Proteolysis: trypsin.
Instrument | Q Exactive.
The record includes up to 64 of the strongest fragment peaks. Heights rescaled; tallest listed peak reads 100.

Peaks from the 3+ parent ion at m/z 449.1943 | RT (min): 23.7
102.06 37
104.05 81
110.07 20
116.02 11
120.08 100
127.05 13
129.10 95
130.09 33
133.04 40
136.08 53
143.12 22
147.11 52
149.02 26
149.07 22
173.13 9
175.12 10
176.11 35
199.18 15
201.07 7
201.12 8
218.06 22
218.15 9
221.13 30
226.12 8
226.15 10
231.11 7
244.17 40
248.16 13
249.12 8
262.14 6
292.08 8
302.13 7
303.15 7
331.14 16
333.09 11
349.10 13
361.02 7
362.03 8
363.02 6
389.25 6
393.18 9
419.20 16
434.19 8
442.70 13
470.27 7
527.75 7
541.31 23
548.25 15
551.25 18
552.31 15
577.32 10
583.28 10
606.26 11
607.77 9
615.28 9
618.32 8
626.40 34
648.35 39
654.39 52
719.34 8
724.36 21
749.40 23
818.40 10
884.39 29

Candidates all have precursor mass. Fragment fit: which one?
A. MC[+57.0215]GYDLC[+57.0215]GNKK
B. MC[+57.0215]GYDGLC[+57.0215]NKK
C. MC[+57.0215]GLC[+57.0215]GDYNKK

Selected: C, MC[+57.0215]GLC[+57.0215]GDYNKK. Match counts for b and y ions: 6 for A, 6 for B and 10 for C.

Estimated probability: 99%
Fragment assignments:
- 104.05: M immonium
- 129.10: y1-H2O
- 130.09: y1-NH3
- 133.04: C(cam) immonium
- 136.08: Y immonium
- 147.11: y1
- 292.08: b2
- 331.14: int(C[+57.0215]GL)
- 333.09: int(C[+57.0215]GD)
- 349.10: b3
- 389.25: y3
- 434.19: y7-NH3^2+
- 442.70: y7^2+
- 527.75: y9^2+
- 552.31: y4
- 607.77: y10^2+
- 724.36: y6
- 884.39: y7